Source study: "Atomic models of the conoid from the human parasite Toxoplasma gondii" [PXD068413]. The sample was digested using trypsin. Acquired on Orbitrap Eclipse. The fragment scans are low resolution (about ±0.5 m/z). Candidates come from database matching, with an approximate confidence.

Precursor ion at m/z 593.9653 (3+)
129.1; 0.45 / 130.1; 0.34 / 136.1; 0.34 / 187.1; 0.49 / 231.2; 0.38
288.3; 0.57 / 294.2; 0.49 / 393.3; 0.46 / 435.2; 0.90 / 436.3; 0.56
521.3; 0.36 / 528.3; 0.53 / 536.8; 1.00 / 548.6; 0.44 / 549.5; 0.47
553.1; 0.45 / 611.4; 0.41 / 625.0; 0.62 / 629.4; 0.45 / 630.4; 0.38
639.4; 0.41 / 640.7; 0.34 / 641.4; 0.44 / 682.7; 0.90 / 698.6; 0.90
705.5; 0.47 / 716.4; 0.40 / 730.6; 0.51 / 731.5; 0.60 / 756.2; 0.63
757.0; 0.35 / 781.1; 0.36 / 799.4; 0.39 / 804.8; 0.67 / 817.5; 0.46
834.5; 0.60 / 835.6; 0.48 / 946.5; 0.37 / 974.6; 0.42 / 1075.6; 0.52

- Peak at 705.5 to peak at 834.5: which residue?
  They sit 129.0 apart, and that matches glutamate (E) (residue mass 129.0).

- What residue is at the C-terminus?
  Lysine [K].

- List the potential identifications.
  KNDGTISTEELAQVM(ox)K (99%)

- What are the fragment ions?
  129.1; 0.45 y1-H2O+ / 130.1; 0.34 none / 136.1; 0.34 none / 187.1; 0.49 none / 231.2; 0.38 none
288.3; 0.57 none / 294.2; 0.49 y2+ / 393.3; 0.46 y3+ / 435.2; 0.90 none / 436.3; 0.56 none
521.3; 0.36 y4+ / 528.3; 0.53 none / 536.8; 1.00 none / 548.6; 0.44 none / 549.5; 0.47 none
553.1; 0.45 none / 611.4; 0.41 b6-H2O+ / 625.0; 0.62 none / 629.4; 0.45 b6+ / 630.4; 0.38 none
639.4; 0.41 none / 640.7; 0.34 none / 641.4; 0.44 none / 682.7; 0.90 none / 698.6; 0.90 none
705.5; 0.47 y6+ / 716.4; 0.40 b7+ / 730.6; 0.51 none / 731.5; 0.60 none / 756.2; 0.63 none
757.0; 0.35 none / 781.1; 0.36 none / 799.4; 0.39 none / 804.8; 0.67 none / 817.5; 0.46 b8+ or b15++
834.5; 0.60 y7+ / 835.6; 0.48 none / 946.5; 0.37 b9+ / 974.6; 0.42 none / 1075.6; 0.52 b10+

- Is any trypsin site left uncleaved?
  1 skipped, after K1.

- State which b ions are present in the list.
  b6, b7, b9 and b10.

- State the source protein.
  Calmodulin (TGME49_305050, A0A125YT26), residues 82 to 97.

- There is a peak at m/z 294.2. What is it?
  m/z 294.2 is due to y2+, that is, the last 2 residues (MK), charge 1+.